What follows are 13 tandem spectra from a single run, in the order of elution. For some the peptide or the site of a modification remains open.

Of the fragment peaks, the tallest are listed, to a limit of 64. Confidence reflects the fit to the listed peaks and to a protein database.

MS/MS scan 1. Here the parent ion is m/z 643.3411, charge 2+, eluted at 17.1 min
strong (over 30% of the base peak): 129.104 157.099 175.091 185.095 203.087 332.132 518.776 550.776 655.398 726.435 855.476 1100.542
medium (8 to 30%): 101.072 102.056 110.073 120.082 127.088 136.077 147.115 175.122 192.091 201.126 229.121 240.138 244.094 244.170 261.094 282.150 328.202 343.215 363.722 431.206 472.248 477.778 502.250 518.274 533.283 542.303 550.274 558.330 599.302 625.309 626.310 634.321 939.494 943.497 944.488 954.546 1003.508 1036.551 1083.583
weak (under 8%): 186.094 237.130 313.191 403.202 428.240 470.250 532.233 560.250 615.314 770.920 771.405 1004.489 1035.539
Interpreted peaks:
m/z 175.12: y1 +R
m/z 343.22: y3 +PA
m/z 655.40: y6 +PSK
m/z 328.20: y6++
m/z 726.44: y7 +A
m/z 363.72: y7++
m/z 855.48: y8 +E
m/z 428.24: y8++
m/z 954.55: y9 +V
m/z 477.78: y9++
m/z 1083.58: y10 +E
m/z 542.30: y10++
m/z 203.09: b2 +AM
m/z 332.13: b3 +E
m/z 431.21: b4 +V
m/z 560.25: b5 +E
m/z 599.30: y11-NH3++
m/z 175.09: a2
m/z 157.10: internal PS-CO
m/z 185.10: internal PS
m/z 201.13: internal EV-CO
m/z 229.12: internal EV
m/z 261.09: internal ME
m/z 313.19: internal PSK
m/z 102.06: immonium E
Best hit: AMEVEAPSKPAR [99%]

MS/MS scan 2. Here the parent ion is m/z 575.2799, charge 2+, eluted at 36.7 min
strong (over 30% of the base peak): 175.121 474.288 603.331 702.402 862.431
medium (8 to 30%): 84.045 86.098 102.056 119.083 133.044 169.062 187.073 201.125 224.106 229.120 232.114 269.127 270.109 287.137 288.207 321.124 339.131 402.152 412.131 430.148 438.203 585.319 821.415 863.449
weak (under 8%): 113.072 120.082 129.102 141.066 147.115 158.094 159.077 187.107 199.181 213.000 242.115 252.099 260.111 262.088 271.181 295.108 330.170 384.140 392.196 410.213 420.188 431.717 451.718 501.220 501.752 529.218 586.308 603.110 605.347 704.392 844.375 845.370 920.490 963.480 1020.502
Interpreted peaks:
m/z 175.12: y1 +R
m/z 288.21: y2 +L
m/z 474.29: y3 +W
m/z 603.33: y4 +E
m/z 702.40: y5 +V
m/z 862.43: y6 +C(cam)
m/z 431.72: y6++
m/z 963.48: y7 +T
m/z 1020.50: y8 +G
m/z 187.07: b2 +EG
m/z 158.09: y1-NH3
m/z 271.18: y2-NH3
m/z 585.32: y4-H2O
m/z 586.31: y4-NH3
m/z 501.75: y8-H2O++
m/z 169.06: b2-H2O
m/z 270.11: b3-H2O
m/z 430.15: b4-H2O
m/z 529.22: b5-H2O
m/z 102.06: a1
m/z 159.08: a2
m/z 201.13: internal VE-CO
m/z 229.12: internal VE
m/z 232.11: internal C(cam)V-CO
m/z 260.11: internal C(cam)V
m/z 262.09: internal TC(cam)
m/z 84.05: immonium E-H2O
m/z 86.10: immonium L/I
m/z 133.04: immonium C(cam)
Best hit: EGTC(cam)VEWLR [99%]

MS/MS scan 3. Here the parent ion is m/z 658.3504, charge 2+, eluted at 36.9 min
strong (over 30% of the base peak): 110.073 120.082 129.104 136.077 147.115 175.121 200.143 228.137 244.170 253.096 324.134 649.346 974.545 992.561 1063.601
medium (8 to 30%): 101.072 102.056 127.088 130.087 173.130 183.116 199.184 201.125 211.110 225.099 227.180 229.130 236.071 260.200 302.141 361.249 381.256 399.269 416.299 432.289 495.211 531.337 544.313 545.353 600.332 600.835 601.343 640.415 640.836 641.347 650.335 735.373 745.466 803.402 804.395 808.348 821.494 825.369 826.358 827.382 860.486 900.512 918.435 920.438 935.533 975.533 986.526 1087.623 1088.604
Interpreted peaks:
m/z 175.12: y1 +R
m/z 821.49: y7
m/z 935.53: y8 +N
m/z 992.56: y9 +G
m/z 1063.60: y10 +A
m/z 600.84: y11++ +H
m/z 253.10: b2 +DH
m/z 324.13: b3 +A
m/z 640.42: y6-H2O
m/z 974.55: y9-H2O
m/z 975.53: y9-NH3
m/z 225.10: a2
m/z 649.35: prec-H2O++
m/z 110.07: immonium H
m/z 136.08: immonium Y
Best hit: DHAGNYIGISLR [99%]

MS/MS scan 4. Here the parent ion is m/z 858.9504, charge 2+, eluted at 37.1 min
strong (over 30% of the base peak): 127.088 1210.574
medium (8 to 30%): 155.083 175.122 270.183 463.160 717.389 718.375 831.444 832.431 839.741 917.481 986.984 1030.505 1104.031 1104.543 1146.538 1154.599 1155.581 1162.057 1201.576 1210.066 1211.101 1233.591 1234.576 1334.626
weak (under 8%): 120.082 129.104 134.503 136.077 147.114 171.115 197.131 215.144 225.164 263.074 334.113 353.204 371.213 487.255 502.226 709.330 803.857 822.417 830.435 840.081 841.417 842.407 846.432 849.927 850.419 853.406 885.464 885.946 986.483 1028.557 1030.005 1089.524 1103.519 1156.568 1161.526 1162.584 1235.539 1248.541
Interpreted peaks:
m/z 175.12: y1 +R
m/z 718.38: y7
m/z 846.43: y8 +Q
m/z 917.48: y9 +A
m/z 1089.52: y11 +GD
m/z 1146.54: y12 +G
m/z 1233.59: y13 +S
m/z 1334.63: y14 +T
m/z 171.12: b2 +IG
m/z 270.18: b3 +V
Best hit: IGVLTSGGDAQGMNAAVR [90%]

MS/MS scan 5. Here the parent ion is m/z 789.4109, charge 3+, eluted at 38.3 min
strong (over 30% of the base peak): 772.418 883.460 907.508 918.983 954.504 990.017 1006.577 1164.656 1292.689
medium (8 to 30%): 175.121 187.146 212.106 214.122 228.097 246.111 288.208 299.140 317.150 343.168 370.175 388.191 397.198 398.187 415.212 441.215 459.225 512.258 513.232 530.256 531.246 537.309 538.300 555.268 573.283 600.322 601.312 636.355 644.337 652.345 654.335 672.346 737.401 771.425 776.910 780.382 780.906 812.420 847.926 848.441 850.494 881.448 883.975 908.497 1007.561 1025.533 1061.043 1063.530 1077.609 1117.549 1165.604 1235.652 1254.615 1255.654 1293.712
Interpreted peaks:
m/z 537.31: y5
m/z 652.35: y6 +N(deam)
m/z 780.38: y7 +Q
m/z 881.45: y8 +T
m/z 441.22: y8++
m/z 1117.55: y10 +HV
m/z 1254.62: y11 +H
m/z 776.91: y14++ +GQI
m/z 812.42: y15++ +A
m/z 847.93: y16++ +A
m/z 883.46: y17++ +A
m/z 918.98: y18++ +A
m/z 954.50: y19++ +A
m/z 990.02: y20++ +A
m/z 1025.53: y21++ +A
m/z 1061.04: y22++ +A
m/z 246.11: b3 +SSA
m/z 317.15: b4 +A
m/z 388.19: b5 +A
m/z 459.23: b6 +A
m/z 530.26: b7 +A
m/z 672.35: b9 +AA
m/z 228.10: b3-H2O
m/z 299.14: b4-H2O
m/z 370.18: b5-H2O
m/z 512.26: b7-H2O
m/z 654.34: b9-H2O
m/z 644.34: a9
m/z 214.12: internal AAA
Best hit: SSAAAAAAAAAGQIHHVTQN(deam)GGLYK [98%]

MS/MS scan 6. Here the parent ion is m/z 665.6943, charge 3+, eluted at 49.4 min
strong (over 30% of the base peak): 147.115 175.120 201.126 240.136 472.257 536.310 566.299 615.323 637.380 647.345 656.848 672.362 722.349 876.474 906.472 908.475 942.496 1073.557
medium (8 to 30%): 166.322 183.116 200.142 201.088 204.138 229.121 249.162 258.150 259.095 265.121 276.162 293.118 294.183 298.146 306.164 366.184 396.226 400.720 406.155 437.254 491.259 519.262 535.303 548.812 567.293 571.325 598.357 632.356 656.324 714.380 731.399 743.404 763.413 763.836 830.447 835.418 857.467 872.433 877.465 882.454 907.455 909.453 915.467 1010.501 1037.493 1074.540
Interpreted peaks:
m/z 147.12: y1 +K
m/z 472.26: y4 +PNN
m/z 571.33: y5 +V
m/z 672.36: y6 +T
m/z 743.40: y7 +A
m/z 872.43: y8 +E
m/z 598.36: b5
m/z 396.23: b3-H2O
Best hit: EK(carb)LIAPVAEEEATVPNNK [35%]

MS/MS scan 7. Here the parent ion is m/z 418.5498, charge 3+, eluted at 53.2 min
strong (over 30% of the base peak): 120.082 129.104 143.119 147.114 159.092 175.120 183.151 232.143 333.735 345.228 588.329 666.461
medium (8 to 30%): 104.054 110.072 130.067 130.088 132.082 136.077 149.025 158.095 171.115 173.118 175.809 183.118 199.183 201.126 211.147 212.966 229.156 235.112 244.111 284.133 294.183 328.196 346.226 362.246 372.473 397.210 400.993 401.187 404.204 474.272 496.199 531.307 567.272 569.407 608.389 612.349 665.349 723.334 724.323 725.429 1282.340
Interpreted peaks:
m/z 175.12: y1 +R
m/z 232.14: y2 +G
m/z 345.23: y3 +L
m/z 173.12: y3++
m/z 531.31: y4 +W
m/z 588.33: y5 +G
m/z 244.11: b2 +GW
m/z 496.20: b4 +HD
m/z 723.33: b7 +VAG
m/z 158.10: y1-NH3
m/z 328.20: y3-NH3
m/z 110.07: immonium H
m/z 159.09: immonium W
Best hit: GWHDVAGWLGR [99%]

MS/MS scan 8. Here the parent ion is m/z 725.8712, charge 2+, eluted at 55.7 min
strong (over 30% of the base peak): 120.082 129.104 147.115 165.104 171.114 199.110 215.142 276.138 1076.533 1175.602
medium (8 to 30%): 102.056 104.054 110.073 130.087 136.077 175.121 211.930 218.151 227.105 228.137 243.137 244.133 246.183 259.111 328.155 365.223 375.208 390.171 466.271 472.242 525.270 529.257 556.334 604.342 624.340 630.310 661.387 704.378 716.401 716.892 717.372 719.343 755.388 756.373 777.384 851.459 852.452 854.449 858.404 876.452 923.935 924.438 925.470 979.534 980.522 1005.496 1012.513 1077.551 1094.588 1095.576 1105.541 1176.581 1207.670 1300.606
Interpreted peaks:
m/z 147.12: y1 +K
m/z 472.24: y4 +HMG
m/z 529.26: y5 +G
m/z 630.31: y6 +T
m/z 777.38: y7 +F
m/z 876.45: y8 +V
m/z 1005.50: y9 +E
m/z 1076.53: y10 +A
m/z 1175.60: y11 +V
m/z 276.14: b2 +FQ
m/z 375.21: b3 +V
m/z 129.10: y1-H2O
m/z 130.09: y1-NH3
m/z 259.11: b2-NH3
m/z 102.06: immonium E
m/z 104.05: immonium M
m/z 110.07: immonium H
m/z 120.08: immonium F
Best hit: FQVAEVFTGHMGK [99%]

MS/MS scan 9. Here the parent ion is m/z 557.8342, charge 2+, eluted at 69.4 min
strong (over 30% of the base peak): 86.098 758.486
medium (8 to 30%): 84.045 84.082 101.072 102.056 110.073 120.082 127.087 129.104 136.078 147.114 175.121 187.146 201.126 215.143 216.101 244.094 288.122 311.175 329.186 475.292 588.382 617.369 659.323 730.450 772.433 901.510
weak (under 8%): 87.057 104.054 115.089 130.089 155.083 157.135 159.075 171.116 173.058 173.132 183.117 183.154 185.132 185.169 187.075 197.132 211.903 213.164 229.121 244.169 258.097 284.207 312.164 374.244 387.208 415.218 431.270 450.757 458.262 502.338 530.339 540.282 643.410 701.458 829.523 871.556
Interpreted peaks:
m/z 147.11: y1 +K
m/z 374.24: y3 +VQ
m/z 475.29: y4 +T
m/z 588.38: y5 +L
m/z 701.46: y6 +L
m/z 829.52: y7 +Q
m/z 129.10: y1-H2O
m/z 130.09: y1-NH3
m/z 458.26: y4-NH3
m/z 311.18: internal TVQ-H2O
m/z 329.19: internal TVQ
m/z 84.05: immonium Q-NH3
m/z 84.08: immonium K-NH3
m/z 86.10: immonium L/I
m/z 101.07: immonium Q
Best hit: VDAQLLTVQK [90%]

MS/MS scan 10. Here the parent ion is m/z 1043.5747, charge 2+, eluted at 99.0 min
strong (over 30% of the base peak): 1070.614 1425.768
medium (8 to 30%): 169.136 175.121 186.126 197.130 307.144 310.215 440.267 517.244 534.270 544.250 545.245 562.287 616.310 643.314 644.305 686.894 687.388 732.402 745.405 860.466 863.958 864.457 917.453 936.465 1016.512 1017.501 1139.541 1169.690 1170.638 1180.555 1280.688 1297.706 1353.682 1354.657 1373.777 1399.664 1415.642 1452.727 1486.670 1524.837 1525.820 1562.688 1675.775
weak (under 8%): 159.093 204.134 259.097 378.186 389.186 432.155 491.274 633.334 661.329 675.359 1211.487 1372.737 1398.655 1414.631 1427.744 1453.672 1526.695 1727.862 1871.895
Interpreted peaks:
m/z 307.14: y2 +C(cam)K
m/z 378.19: y3 +A
m/z 491.27: y4 +L
m/z 732.40: y7 +GIA
m/z 860.47: y9 +GA
m/z 1070.61: y11 +PL
m/z 1169.69: y12 +V
m/z 1297.71: y13 +Q
m/z 1425.77: y15 +GA
m/z 661.33: b7
m/z 917.45: b10 +GAQ
m/z 1016.51: b11 +V
m/z 1524.84: b17
m/z 1280.69: y13-NH3
m/z 432.16: b5-NH3
m/z 544.25: b6-H2O
m/z 545.25: b6-NH3
m/z 643.31: b7-H2O
m/z 644.31: b7-NH3
m/z 633.33: a7
m/z 197.13: internal VP
m/z 310.22: internal VPL
Best hit: YGGNGIVGAQVPLGAGIALAC(cam)K [90%]

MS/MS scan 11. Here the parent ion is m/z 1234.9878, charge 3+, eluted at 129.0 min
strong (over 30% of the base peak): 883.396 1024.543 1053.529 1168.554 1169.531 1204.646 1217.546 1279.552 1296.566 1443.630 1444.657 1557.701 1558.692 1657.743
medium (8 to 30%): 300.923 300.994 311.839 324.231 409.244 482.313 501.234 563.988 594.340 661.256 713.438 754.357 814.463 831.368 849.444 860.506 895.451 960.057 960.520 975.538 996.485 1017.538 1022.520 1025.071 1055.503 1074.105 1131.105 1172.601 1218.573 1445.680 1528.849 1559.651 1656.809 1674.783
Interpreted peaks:
m/z 409.24: y3 +YVK
m/z 754.36: y7
m/z 883.40: y8 +E
m/z 996.49: y9 +I
m/z 1557.70: y14
m/z 713.44: b6
m/z 860.51: b7 +F
m/z 975.54: b8 +D
m/z 1131.11: b19++
m/z 1204.65: b20++ +F
m/z 324.23: internal PLI
m/z 1558.69: y14 iso1
Best hit: LNKPFLFDTKPLIVQYEVN(deam)FQNGIEC(cam)GGAYVK [50%]; or LNKPFLFDTKPLIVQYEVNFQN(deam)GIEC(cam)GGAYVK [25%]; or LNKPFLFDTKPLIVQ(deam)YEVNFQNGIEC(cam)GGAYVK [10%]
Same sequence; the site is what is uncertain.

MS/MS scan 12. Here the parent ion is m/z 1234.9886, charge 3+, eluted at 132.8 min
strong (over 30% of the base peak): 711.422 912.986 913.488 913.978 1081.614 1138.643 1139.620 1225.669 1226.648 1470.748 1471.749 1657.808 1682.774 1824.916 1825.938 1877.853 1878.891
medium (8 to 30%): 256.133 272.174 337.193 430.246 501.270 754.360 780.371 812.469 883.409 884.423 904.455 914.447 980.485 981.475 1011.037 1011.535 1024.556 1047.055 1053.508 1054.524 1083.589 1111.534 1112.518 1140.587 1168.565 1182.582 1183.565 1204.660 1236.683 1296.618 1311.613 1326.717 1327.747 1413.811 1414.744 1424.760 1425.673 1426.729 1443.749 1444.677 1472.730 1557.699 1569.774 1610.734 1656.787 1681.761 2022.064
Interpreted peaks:
m/z 754.36: y7
m/z 883.41: y8 +E
m/z 1053.51: y10 +GI
m/z 1296.62: y12 +QN(deam)
m/z 1557.70: y14 +NF
m/z 1656.79: y15 +V
m/z 1204.66: b10
m/z 1425.67: y13-H2O
m/z 884.42: y16-H2O++
Best hit: LNKPFLFDTKPLIVQYEVNFQN(deam)GIEC(cam)GGAYVK [50%]; or LNKPFLFDTKPLIVQYEVN(deam)FQNGIEC(cam)GGAYVK [5%]
Same sequence; the site is what is uncertain.

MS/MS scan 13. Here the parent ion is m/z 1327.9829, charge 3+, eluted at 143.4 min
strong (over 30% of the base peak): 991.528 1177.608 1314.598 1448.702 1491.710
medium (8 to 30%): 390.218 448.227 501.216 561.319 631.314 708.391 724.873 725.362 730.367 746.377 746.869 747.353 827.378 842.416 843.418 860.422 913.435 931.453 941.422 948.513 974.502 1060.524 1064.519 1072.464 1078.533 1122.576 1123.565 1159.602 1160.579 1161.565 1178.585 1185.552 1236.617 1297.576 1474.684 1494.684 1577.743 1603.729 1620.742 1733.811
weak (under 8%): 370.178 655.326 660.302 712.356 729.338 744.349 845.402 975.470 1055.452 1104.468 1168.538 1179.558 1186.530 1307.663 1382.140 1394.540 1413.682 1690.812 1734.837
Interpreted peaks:
m/z 390.22: y3 +GWK
m/z 561.32: y4 +K(carb)
m/z 708.39: y5 +F
m/z 991.53: y7 +PW
m/z 1122.58: y8 +M
m/z 1236.62: y9 +N
m/z 1307.66: y10 +A
m/z 1491.71: y12 +PS
m/z 746.38: y12++
m/z 1620.74: y13 +E
m/z 448.23: b4
m/z 660.30: b6 +PD
m/z 860.42: b8 +TV
m/z 931.45: b9 +A
m/z 1078.53: b10 +F
m/z 1177.61: b11 +V
m/z 974.50: y7-NH3
m/z 1474.68: y12-NH3
m/z 1603.73: y13-NH3
m/z 842.42: b8-H2O
m/z 913.44: b9-H2O
m/z 1060.52: b10-H2O
m/z 1159.60: b11-H2O
m/z 1160.58: b11-NH3
m/z 370.18: internal PSAN
m/z 501.22: internal PSANM
m/z 631.31: internal PDTVAF
m/z 655.33: internal PISGWN
Best hit: IGYNPDTVAFVPISGWNGDNMLEPSANMPWFK(carb)GWK [40%]

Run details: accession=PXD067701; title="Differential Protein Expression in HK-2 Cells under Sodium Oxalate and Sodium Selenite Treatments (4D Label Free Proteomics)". Sampled organism(s): Homo sapiens. Human proximal tubular HK-2 cells were exposed to sodium oxalate (with sodium selenite also studied) to investigate oxalate-induced injury and ferroptosis by label-free proteomics. These runs hold untreated HK-2 cells and sodium oxalate-treated cells, three replicates each. Sample conditions: strain: HK-2; material: cells. Digestion: trypsin. Instrument and fragmentation method: Q Exactive, HCD.